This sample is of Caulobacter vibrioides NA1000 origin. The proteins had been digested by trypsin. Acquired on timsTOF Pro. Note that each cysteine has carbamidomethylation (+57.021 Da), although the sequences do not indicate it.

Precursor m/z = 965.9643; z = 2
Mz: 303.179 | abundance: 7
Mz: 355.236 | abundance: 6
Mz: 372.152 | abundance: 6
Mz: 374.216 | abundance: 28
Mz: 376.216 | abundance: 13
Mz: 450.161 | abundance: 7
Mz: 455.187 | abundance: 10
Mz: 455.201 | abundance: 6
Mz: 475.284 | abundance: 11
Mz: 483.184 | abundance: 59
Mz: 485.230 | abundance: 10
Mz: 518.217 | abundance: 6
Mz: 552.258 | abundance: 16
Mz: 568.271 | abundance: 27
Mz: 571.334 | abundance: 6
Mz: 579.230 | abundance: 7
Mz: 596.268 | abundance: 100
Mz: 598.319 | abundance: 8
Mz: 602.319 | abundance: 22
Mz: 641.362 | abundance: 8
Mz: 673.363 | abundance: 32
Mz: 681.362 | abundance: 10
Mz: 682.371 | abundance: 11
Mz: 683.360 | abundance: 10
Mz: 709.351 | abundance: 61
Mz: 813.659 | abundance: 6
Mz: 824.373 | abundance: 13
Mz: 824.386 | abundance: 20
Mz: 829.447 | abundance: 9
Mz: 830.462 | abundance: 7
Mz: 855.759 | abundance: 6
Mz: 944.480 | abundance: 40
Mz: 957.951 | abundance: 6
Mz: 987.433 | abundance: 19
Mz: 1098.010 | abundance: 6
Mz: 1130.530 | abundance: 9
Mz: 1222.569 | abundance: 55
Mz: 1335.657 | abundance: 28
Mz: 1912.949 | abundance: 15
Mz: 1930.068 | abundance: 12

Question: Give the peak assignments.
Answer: {"y2 +QR": 303.179, "y3 +A": 374.216, "y5 +EV": 602.319, "y6 +A": 673.363, "y8 +GV": 829.447, "y9 +D": 944.480, "y11 +DY": 1222.569, "y12 +I": 1335.657, "b4": 483.184, "b5 +L": 596.268, "b6 +I": 709.351, "b7 +D": 824.373, "b8 +Y": 987.433, "a4": 455.187, "a5": 568.271, "internal QLI": 355.236, "internal QDQ": 372.152}

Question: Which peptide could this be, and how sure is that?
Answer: [Gln->pyro-Glu]-QQDQLIDYDGVAEVAQR [99%]

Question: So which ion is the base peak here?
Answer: The m/z 596.268 peak is b5, meaning the first 5 residues (QQDQL), charge 1+.

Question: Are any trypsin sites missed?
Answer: Missed cleavages: none.

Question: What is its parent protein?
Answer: Serine hydroxymethyltransferase (glyA, Q9A8J6), residues 156 to 172.

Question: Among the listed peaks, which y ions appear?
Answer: y2, y3, y5, y6, y8, y9, y11 and y12.